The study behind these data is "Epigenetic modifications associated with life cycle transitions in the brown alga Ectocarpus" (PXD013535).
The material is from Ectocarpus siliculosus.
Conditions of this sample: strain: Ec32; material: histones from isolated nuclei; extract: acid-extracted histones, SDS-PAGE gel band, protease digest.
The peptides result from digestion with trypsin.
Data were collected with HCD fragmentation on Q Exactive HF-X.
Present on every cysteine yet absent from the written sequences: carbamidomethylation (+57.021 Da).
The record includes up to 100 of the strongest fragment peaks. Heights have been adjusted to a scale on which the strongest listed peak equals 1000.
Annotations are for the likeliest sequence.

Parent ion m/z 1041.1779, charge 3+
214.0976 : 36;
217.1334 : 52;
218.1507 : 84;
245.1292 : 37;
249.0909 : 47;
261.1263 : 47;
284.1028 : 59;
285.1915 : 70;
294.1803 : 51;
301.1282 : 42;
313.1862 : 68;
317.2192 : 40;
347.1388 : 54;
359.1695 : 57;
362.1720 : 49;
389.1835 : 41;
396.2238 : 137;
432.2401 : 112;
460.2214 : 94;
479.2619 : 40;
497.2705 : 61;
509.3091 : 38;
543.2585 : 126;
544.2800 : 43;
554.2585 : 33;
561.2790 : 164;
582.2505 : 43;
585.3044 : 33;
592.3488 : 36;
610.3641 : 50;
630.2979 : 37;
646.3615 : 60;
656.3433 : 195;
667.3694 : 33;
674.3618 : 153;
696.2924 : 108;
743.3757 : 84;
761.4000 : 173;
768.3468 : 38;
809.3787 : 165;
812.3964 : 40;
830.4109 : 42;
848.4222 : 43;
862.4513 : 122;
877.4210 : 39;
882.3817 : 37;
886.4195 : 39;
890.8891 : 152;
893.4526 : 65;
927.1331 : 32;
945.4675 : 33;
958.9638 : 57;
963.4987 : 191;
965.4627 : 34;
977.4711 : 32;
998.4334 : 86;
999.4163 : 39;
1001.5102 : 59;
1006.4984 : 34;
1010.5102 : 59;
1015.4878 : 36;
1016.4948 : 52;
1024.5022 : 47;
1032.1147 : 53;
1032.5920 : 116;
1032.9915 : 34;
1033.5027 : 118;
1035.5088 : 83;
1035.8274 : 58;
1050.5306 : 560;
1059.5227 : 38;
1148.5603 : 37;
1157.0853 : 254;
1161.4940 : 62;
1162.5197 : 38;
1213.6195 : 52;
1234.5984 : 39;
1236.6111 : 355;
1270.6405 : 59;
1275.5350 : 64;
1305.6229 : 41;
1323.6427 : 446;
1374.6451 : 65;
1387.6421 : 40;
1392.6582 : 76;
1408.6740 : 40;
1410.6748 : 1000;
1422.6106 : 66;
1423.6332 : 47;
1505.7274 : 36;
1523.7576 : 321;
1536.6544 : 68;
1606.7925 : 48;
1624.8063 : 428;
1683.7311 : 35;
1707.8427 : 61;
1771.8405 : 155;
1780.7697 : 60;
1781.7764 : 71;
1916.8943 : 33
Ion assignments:
* 294.18 = y2
* 544.28 = y4
* 554.26 = a5
* 582.25 = b5
* 696.29 = b6
* 809.38 = b7
* 958.96 = y16^2+
* 1006.50 = y17-18^2+
* 1015.49 = y17^2+
* 1035.51 = parent-17^3+
* 1148.56 = y20-17^2+
* 1157.09 = y20^2+
* 1213.62 = y21^2+
* 1270.64 = y22^2+
* 1916.89 = y16
Possible peptides: {"DIDTHNLPVSLPTEATTNREELMSYFK": "probable"}
PTMs: none | Theoretical neutral mass: 3120.5074 Da | Precursor mass error: +1.4 ppm | Intensity explained: 12% | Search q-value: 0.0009 | Stretches of unproven order: D1-H5, P8-S10, P12-M23, S24-Y25, F26-K27
Likely co-fragmented peptide: WNPFNFNYTEEEYAEK, charge 2, m/z 1040.95; its peaks: b2 301.13, y8 998.43, y9 1161.49, y10 1275.54, y11 1422.61, y12 1536.65, y14 1780.77